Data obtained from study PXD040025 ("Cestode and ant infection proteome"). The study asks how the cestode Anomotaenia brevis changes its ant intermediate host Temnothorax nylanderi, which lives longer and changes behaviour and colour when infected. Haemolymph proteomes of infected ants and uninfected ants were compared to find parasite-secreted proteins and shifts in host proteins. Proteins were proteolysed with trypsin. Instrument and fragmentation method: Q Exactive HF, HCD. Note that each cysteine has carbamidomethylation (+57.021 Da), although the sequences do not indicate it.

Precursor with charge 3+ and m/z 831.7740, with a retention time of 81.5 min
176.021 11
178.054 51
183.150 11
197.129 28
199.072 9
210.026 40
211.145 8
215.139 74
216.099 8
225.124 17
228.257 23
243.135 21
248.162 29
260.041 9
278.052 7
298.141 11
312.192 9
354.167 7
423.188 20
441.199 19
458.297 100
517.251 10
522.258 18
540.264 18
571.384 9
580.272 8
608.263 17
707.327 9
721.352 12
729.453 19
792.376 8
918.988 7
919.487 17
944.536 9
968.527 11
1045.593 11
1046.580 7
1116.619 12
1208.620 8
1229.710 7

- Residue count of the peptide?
  23 residues in total.

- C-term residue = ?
  K = lysine.

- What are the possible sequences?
  EIESVVPNHCVIATNTSAIPITK
Chance of being right: 0.99

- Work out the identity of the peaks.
  248.162 y(2); 458.297 y(4); 571.384 y(5); 729.453 y(7); 944.536 y(9); 1045.593 y(10); 1116.619 y(11); 1229.710 y(12); 918.988 y(17)++; 968.527 y(18)++; 243.135 b(2); 225.124 b(2)-H2O; 354.167 b(3)-H2O; 441.199 b(4)-H2O; 540.264 b(5)-H2O; 215.139 a(2); 183.150 IP-CO internal; 197.129 VP internal; 211.145 IP internal; 216.099 TN internal; 312.192 PIT internal; 608.263 PNHCV internal; 721.352 PNHCVI internal

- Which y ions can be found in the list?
  y2, y4, y5, y7, y9, y10, y11, y12, y17 and y18.

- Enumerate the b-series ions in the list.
  b2.